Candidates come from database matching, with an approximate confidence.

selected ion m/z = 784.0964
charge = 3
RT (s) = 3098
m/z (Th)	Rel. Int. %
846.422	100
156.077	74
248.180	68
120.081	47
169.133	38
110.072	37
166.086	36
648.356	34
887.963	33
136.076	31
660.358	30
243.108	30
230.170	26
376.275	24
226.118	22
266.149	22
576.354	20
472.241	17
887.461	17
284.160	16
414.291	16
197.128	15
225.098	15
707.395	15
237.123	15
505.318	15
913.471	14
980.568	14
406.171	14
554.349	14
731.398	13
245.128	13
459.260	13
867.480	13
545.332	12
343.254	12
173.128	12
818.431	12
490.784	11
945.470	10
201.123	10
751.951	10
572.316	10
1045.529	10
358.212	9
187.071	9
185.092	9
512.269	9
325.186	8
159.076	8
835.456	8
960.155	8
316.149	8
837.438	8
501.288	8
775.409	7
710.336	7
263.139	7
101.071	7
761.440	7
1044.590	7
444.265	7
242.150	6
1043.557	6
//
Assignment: (tmt)-PGGIPSEIYATSLQMAEK(tmt) (90%)
Chemical formula: C99[13C]8H174N22[15N]2O32S
Precursor error: +0.8 ppm
Matched peaks: y1 376.275 | y2 505.318 | y3 576.354 | y4 707.395 | y5 835.456 | b4 554.349 | b7 867.480 | b8 980.568 | y5-NH3 818.431 | Q immonium 101.071 | Y immonium 136.076 | intact tag 230.170

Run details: Sampled organism(s): Oceanidesulfovibrio marinus. Sample details: run type: fraction series; strain: CS1; material: cells. Digestion enzyme: trypsin. The instrument in this experiment was Q Exactive Plus; ions were fragmented by HCD.